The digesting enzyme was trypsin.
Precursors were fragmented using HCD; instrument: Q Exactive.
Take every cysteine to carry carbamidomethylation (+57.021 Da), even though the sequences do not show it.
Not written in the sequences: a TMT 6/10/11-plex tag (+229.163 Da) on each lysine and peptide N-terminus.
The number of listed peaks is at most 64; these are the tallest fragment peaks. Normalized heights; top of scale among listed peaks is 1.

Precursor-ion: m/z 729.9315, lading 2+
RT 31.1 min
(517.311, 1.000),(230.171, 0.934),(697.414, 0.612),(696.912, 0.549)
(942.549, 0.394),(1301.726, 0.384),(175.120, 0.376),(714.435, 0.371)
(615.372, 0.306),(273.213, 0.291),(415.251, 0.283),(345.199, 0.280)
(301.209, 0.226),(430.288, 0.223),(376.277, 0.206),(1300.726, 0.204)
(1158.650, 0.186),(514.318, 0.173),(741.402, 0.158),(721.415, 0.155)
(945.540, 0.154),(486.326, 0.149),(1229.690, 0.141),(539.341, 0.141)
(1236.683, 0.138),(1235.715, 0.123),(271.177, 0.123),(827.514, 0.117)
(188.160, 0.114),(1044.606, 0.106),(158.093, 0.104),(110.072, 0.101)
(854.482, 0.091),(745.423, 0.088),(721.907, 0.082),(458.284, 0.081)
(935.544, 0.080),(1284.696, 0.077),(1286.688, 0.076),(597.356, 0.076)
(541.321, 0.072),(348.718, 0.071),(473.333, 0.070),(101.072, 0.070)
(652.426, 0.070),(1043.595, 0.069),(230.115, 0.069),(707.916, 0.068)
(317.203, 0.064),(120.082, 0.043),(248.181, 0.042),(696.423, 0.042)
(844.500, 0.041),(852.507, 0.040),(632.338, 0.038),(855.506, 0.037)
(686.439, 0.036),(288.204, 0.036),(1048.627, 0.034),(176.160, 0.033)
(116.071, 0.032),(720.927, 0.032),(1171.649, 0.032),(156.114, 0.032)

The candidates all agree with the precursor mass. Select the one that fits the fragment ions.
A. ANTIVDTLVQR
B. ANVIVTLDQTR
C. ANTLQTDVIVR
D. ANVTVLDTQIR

Answer: D

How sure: secure, 99%
Interpreted peaks: 517.311 -> y4, 230.171 -> intact tag, 697.414 -> b5-NH3, 942.549 -> b7, 175.120 -> y1, 714.435 -> b5, 615.372 -> b4, 273.213 -> a1, 415.251 -> b2, 301.209 -> b1, 1158.650 -> y10, 514.318 -> b3, 721.415 -> parent-NH3²⁺, 945.540 -> y8, 486.326 -> a3, 271.177 -> y2-NH3, 827.514 -> b6, 1044.606 -> y9, 158.093 -> y1-NH3, 745.423 -> y6, 597.356 -> b4-H2O, 101.072 -> Q immonium, 1043.595 -> b8, 230.115 -> TQ internal, 696.423 -> b5-H2O, 632.338 -> y5, 686.439 -> a5, 288.204 -> y2, 720.927 -> parent-H2O²⁺, 1171.649 -> b9